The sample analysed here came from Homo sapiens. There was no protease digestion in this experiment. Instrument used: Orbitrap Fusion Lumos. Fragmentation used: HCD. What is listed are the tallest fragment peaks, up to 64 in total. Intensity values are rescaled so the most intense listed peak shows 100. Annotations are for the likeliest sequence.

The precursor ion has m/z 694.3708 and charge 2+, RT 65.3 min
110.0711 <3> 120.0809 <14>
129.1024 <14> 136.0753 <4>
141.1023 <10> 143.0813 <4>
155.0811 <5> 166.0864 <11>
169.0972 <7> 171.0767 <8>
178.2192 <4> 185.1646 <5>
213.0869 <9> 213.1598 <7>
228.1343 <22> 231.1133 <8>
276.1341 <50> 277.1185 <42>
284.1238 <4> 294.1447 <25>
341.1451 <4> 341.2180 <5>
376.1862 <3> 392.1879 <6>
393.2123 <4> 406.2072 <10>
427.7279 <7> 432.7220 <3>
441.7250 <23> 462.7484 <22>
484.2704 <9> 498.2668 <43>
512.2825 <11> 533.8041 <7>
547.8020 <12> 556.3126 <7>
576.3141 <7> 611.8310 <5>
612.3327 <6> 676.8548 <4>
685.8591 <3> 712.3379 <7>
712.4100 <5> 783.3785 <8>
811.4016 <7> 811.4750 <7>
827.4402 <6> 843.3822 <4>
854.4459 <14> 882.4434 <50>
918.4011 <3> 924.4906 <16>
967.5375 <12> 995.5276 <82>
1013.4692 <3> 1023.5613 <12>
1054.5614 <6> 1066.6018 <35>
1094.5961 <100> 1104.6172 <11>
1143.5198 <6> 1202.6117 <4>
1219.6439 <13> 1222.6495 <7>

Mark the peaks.
120.08 = imm F, 141.10 = a2, 166.09 = y1, 169.10 = b2, 185.16 = int. VL-CO, 213.09 = int. PD, 213.16 = int. VL, 228.13 = int. VQ, 276.13 = y2-H2O, 277.12 = y2-NH3, 284.12 = b3, 294.14 = y2, 341.15 = b4, 341.22 = int. LVQ, 376.19 = y3-NH3, 392.19 = b8²⁺, 393.21 = y3, 432.72 = b9-H2O²⁺, 441.73 = b9²⁺, 498.27 = b10²⁺, 547.80 = b11²⁺, 611.83 = b12²⁺, 612.33 = b12²⁺ isotope, 685.86 = precursor-NH3²⁺, 712.34 = b7, 783.38 = b8, 854.45 = a9, 882.44 = b9, 967.54 = a10, 995.53 = b10, 1066.60 = a11, 1094.60 = b11, 1104.62 = y10, 1202.61 = y11-NH3, 1219.64 = y11, 1222.65 = b12

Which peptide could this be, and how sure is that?
APDGSQRAVLVQF (confidence 0.99)

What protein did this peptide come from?
DNA-directed RNA polymerase I subunit RPA49 (POLR1E, Q9GZS1), residues 16 to 28.